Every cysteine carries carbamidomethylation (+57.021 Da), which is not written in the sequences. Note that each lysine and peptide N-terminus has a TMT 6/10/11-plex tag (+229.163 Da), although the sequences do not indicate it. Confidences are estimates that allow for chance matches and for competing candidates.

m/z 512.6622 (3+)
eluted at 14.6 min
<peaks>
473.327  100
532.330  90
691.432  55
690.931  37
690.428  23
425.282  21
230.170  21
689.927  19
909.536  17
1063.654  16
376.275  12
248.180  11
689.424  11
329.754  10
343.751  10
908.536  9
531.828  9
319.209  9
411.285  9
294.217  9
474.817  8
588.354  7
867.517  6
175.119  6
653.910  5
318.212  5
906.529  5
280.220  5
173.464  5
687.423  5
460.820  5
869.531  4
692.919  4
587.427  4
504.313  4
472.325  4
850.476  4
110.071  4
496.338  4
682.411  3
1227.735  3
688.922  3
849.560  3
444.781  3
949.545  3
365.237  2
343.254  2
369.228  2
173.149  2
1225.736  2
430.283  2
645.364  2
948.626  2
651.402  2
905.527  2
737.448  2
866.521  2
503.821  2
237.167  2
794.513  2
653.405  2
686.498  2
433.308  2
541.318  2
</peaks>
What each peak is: {"y1": 376.275, "y2": 473.327, "y2 2+": 237.167, "y3": 588.354, "y4": 687.423, "y6": 949.545, "b1": 587.427, "b1 2+": 294.217, "b2": 686.498, "b2 2+": 343.751, "b3": 849.560, "b3 2+": 425.282, "b4": 948.626, "b4 2+": 474.817, "b5": 1063.654, "b5 2+": 532.330, "tag ion": 230.170}
Putative IDs:
- KVYVDPK [99%]
Molecular formula: C64[13C]12H125N12[15N]3O17; Monoisotopic mass: 1534.9691 Da; Precursor error: -2.8 ppm; Bonds covered: 6 of 6; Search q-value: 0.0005; Organism: Chaetomium thermophilum; Precursor neutral mass: 1534.965 Da; Order taken from the database: none

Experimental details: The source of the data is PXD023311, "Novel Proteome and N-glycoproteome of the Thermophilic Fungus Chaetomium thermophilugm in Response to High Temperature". The sample under study is from Thermochaetoides thermophila. Conditions of this sample: strain: CGMCC 3.17990; material: mycelium; medium: CCM medium; time: 3 days growth; temperature: 30, 50 and 55 °C mixed in one TMT set; fraction: 16. Proteins were proteolysed with trypsin. Instrument: Q Exactive Plus, HCD.